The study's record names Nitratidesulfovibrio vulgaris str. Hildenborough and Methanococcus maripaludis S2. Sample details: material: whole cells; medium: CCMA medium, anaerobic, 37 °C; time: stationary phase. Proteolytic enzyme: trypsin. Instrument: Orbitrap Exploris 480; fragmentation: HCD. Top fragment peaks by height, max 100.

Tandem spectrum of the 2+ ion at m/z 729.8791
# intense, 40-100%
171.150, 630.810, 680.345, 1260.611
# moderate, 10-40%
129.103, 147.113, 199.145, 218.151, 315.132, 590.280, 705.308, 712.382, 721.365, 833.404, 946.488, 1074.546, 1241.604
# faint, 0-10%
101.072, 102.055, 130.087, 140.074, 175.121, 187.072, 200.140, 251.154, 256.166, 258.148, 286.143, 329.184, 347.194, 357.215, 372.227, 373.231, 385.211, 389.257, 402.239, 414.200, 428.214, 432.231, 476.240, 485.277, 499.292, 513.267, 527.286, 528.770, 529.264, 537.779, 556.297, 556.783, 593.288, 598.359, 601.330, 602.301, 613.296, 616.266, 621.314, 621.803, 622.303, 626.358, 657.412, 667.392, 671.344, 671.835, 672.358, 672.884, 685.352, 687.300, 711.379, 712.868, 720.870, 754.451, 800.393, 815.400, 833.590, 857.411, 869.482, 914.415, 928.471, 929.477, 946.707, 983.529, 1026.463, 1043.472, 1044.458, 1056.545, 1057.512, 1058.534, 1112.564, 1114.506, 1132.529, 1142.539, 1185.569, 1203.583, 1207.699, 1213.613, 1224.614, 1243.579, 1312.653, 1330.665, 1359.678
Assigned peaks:
ion	m/z
y1 +K	147.113
y2 +A	218.151
y3 +E	347.194
y4 +E	476.240
y5 +N	590.280
y6 +D	705.308
y7 +K	833.404
y8 +L	946.488
y9 +Q	1074.546
y9^2	537.779
y10 +E	1203.583
y10^2	602.301
y11 +G	1260.611
y11^2	630.810
y12 +V	1359.678
y12^2	680.345
b2 +VV	199.145
b3 +G	256.166
b4 +E	385.211
b5 +Q	513.267
b6 +L	626.358
b7 +K	754.451
b8 +D	869.482
b9 +N	983.529
b10 +E	1112.564
b10^2	556.783
b11 +E	1241.604
b11^2	621.314
b12 +A	1312.653
y1-H2O	129.103
y1-NH3	130.087
y2-H2O	200.140
y3-H2O	329.184
y6-H2O	687.300
y7-H2O	815.400
y8-H2O	928.471
y9-H2O	1056.545
y9-NH3	1057.512
y9-H2O^2	528.770
y9-NH3^2	529.264
y10-H2O	1185.569
y10-H2O^2	593.288
y11-NH3	1243.579
y11-H2O^2	621.803
y11-NH3^2	622.303
y12-H2O^2	671.344
y12-NH3^2	671.835
a2	171.150
a4	357.215
a5	485.277
a6	598.359
a11	1213.613
prec-H2O^2	720.870
prec-NH3^2	721.365
internal-GE	187.072
internal-VGE	286.143
internal-GEQ	315.132
internal-VGEQ	414.200
internal-GEQL	428.214
internal-EQLK	499.292
immonium Q	101.072
immonium E	102.055
y8-H2O+i	929.477
Potential peptides:
1. VVGEQLKDNEEAK | confident
Chemical formula: C61H103N17O24 | Explained intensity: 86% | Bond coverage: 12 of 12 | Neutral mass: 1457.744 Da | Order not fixed by the main ion series: none